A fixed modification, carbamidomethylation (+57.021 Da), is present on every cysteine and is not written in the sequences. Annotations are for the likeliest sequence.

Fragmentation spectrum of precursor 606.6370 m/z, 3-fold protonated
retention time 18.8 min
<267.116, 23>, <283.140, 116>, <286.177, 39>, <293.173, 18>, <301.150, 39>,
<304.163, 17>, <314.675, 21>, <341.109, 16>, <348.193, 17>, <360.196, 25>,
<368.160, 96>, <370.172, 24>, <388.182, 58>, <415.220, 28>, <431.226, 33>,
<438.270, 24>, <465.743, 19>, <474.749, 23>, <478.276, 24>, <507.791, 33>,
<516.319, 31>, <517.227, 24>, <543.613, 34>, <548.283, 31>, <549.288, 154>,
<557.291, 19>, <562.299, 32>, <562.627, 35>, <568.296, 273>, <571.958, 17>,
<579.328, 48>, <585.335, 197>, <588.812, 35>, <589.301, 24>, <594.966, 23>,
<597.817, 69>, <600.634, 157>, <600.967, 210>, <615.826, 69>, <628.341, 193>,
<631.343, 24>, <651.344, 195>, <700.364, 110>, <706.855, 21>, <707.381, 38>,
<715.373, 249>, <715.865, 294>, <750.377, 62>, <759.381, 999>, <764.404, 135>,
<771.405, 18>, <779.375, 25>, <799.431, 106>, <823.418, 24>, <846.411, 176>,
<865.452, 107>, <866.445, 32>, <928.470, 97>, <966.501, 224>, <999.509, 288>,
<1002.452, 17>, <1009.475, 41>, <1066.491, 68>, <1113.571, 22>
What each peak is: 283.140 (b3-H2O), 301.150 (b3), 304.163 (y2), 370.172 (b4-H2O), 388.182 (b4), 507.791 (y8++), 516.319 (y4), 517.227 (b5), 549.288 (y14+++), 568.296 (y15+++), 600.634 (precursor-H2O+++), 600.967 (precursor-NH3+++), 615.826 (y10++), 631.343 (y5), 651.344 (y11++), 706.855 (y12-H2O++), 715.865 (y12++), 750.377 (y13-H2O++), 759.381 (y13++), 823.418 (y14++)
Putative peptide: DGKSEASENIRDIVER
P(correct): 99%
Modifications: none; Error: -1.3 ppm; Explained intensity: 49%; Cleavages seen: 10 of 15; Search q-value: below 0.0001; Protein: Carbonic anhydrase (MXAN_0617, Q1DEN8); Location: 125-140; Species: Myxococcus xanthus; Precursor neutral mass: 1816.889 Da; Order not fixed by the main ion series: S7-E8, N9-R11, I13-V14, E15-R16
Apparently also in the isolation window: VFTTGQTFVGR, charge 2, m/z 606.82; its peaks: 348.193 (b3), 478.276 (y4), 579.328 (y5), 707.381 (y6), 764.404 (y7), 865.452 (y8), 966.501 (y9), 1113.571 (y10)

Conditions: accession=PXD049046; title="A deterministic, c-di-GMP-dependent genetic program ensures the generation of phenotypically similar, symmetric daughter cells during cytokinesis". Sample: Myxococcus xanthus. The proteins underwent trypsin digestion. Spectra were recorded on Orbitrap Exploris 480 using HCD fragmentation.